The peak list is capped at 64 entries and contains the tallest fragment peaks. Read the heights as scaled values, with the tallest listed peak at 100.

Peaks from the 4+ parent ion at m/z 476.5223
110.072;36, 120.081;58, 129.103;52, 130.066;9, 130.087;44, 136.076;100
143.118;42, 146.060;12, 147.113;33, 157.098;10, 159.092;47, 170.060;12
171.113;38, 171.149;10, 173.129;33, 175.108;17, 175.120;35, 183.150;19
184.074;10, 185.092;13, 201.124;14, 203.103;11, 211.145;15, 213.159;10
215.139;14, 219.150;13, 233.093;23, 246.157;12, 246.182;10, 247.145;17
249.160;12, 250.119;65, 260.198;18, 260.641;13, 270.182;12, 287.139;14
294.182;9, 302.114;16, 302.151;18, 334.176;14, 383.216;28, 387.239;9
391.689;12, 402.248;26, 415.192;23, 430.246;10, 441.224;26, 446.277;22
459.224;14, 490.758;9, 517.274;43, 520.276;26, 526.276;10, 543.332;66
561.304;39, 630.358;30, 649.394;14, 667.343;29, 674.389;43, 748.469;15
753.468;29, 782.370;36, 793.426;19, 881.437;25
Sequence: KPGFIPLVAVVDFHHAR (near certain)
Formula: C91H139N25O20; Calculated monoisotopic mass: 1902.0628 Da; Mass error: -1.4 ppm; Share of listed intensity explained: 37%; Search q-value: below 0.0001; Measured neutral mass: 1902.060 Da; Stretches of unproven order: K1-F4, P6-L7
Ions assigned: 110.072 = H immonium, 120.081 = F immonium, 175.120 = y1, 246.157 = y2, 260.641 = y4++, 270.182 = int(VAV), 302.151 = int(PGF), 334.176 = y5++, 383.216 = y3, 391.689 = y6++, 402.248 = a4, 430.246 = b4, 441.224 = y7++, 490.758 = y8++, 517.274 = y9-H2O++, 520.276 = y4, 526.276 = y9++, 543.332 = b5, 667.343 = y5, 753.468 = b7, 782.370 = y6, 881.437 = y7

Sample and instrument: Sampled organism(s): Neurospora crassa. Experimental condition: strain: FGSC 2489; genotype: wild type; medium: Vogel's salts, pre-grown on 2% sucrose; treatment: cellobiose; dose: 0.5%; time: 2 minute. Digestion: trypsin. Data acquired on Q Exactive.